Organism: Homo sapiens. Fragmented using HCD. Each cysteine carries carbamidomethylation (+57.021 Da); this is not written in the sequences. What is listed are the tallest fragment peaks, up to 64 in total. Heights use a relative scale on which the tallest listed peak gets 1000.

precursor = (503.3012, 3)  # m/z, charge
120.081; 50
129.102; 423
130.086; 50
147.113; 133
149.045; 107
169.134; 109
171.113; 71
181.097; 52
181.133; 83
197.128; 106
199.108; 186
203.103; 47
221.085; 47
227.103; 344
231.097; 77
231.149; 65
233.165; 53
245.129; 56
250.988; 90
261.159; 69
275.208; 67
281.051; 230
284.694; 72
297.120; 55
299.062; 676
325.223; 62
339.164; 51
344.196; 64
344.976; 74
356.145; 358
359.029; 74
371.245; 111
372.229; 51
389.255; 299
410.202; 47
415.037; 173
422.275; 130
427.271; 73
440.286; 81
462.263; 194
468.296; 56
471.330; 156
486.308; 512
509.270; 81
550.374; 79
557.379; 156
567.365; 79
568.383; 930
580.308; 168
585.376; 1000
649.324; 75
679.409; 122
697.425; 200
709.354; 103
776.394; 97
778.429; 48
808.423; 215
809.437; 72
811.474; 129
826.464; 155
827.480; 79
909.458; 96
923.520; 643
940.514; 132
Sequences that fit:
- KIFPVPEEPPVKK (very strong)
Mods: none
Elemental formula: C73H118N16O18
Theoretical neutral mass: 1506.8810 Da
Precursor error: +0.5 ppm
Intensity explained: 70%
Cleavages seen: 9 of 12
Source protein: E3 SUMO-protein ligase ZBED1 (ZBED1, O96006)
Residues: 519-531
Taxon: Homo sapiens
Stretches of unproven order: K1-F3, P10-V11
Fragment assignments:
147.113: y_1
275.208: y_2
471.330: y_4
568.383: y_5
284.694: y_5++
697.425: y_6
826.464: y_7
923.520: y_8
462.263: y_8++
389.255: b_3
486.308: b_4
585.376: b_5
811.474: b_7
940.514: b_8
129.102: y_1-H2O
130.086: y_1-NH3
679.409: y_6-H2O
809.437: y_7-NH3
371.245: b_3-H2O
372.229: b_3-NH3
468.296: b_4-H2O
567.365: b_5-H2O
557.379: a_5
169.134: internal PV-CO
197.128: internal PV
199.108: internal PE-CO
227.103: internal PE
233.165: internal IF-CO
245.129: internal FP
261.159: internal IF
325.223: internal PVK
344.196: internal FPV
356.145: internal PEE
422.275: internal PPVK
649.324: internal PVPEEP
120.081: imm F